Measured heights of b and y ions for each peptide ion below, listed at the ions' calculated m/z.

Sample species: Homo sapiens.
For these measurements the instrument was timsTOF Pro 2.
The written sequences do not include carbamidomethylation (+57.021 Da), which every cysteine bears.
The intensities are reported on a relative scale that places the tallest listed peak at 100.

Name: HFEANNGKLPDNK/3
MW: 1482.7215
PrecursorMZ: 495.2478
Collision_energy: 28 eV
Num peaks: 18
261.156 98 y2
376.183 59 y3
473.235 89 y4
485.214 73 b4
506.254 20 b9++
535.783 85 y10++
586.320 23 y5
599.257 92 b5
600.304 59 y11++
612.294 77 b11++
673.839 100 y12++
713.300 81 b6
714.414 73 y6
770.322 24 b7
771.436 34 y7
898.417 99 b8
1011.501 58 b9
1223.580 48 b11

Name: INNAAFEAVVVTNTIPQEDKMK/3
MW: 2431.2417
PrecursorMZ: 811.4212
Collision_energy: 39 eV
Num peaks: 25
228.134 66 b2
342.177 84 b3
413.214 57 b4
484.251 48 b5
521.275 50 y4
545.284 94 y9++
631.320 10 b6
778.376 48 y6
801.432 74 y14++
831.400 42 b8
836.951 42 y15++
875.429 54 y7
901.472 46 y16++
930.468 41 b9
975.006 54 y17++
988.513 42 y8
1010.525 100 y18++
1046.043 52 y19++
1089.561 11 y9
1103.065 34 y20++
1128.605 44 b11
1160.086 38 y21++
1203.604 52 y10
1304.651 9 y11
1403.720 15 y12

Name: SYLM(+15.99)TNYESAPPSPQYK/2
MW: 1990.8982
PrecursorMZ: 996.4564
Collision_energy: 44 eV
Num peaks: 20
251.103 100 b2
310.176 53 y2
364.187 66 b3
511.222 81 b4
535.287 43 y4
612.270 90 b5
622.320 27 y5
719.372 68 y6
726.313 94 b6
816.425 64 y7
887.462 84 y8
889.376 78 b7
974.494 55 y9
1018.419 55 b8
1103.537 43 y10
1176.488 54 b10
1266.600 42 y11
1273.541 60 b11
1380.643 69 y12
1481.691 68 y13

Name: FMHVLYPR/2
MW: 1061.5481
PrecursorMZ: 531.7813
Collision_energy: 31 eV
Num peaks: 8
279.116 20 b2
416.175 29 b3
435.235 30 y3
515.244 26 b4
548.319 100 y4
647.388 18 y5
784.446 17 y6
915.487 19 y7

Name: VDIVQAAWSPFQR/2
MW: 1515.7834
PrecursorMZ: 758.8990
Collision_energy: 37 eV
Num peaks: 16
303.178 59 y2
328.187 35 b3
427.255 67 b4
547.299 77 y4
555.314 36 b5
626.351 54 b6
634.331 71 y5
697.388 74 b7
820.410 49 y6
883.467 78 b8
891.447 89 y7
962.484 89 y8
970.499 67 b9
1067.552 88 b10
1090.543 100 y9
1189.611 6 y10

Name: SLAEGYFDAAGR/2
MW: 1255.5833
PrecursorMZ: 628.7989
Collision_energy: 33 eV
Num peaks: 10
272.160 52 b3
303.178 26 y3
374.215 35 y4
489.242 57 y5
621.288 25 b6
636.310 100 y6
799.373 16 y7
856.395 49 y8
985.437 35 y9
1056.474 30 y10

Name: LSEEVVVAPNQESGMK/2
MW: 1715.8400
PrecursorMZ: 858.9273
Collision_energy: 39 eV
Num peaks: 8
558.277 46 b5
657.345 60 b6
827.451 100 b8
890.404 52 y8
961.441 47 y9
1060.509 90 y10
1159.578 41 y11
1570.742 48 b15

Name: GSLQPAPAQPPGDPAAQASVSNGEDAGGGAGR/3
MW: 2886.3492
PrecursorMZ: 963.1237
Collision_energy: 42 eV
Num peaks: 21
232.140 58 y2
360.199 95 y4
386.203 51 b4
554.293 33 b6
573.760 74 y13++
660.306 55 y8
722.383 46 b8
752.343 96 y17++
789.349 44 y9
836.388 100 y19++
850.442 38 b9
960.413 44 y11
1019.465 61 y23++
1044.547 11 b11
1047.445 25 y12
1167.539 51 y26++
1203.057 22 y27++
1216.596 53 b13
1251.584 40 y28++
1304.583 48 y15
1583.781 44 b17

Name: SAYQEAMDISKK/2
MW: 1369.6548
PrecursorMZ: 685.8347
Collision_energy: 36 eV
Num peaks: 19
275.208 8 y2
322.140 14 b3
362.240 24 y3
450.198 16 b4
475.324 21 y4
579.241 39 b5
590.351 39 y5
650.278 11 b6
721.391 12 y6
781.319 9 b7
792.428 81 y7
896.345 9 b8
921.471 100 y8
1009.430 6 b9
1049.530 42 y9
1096.462 8 b10
1212.593 14 y10
1224.557 5 b11
1283.630 4 y11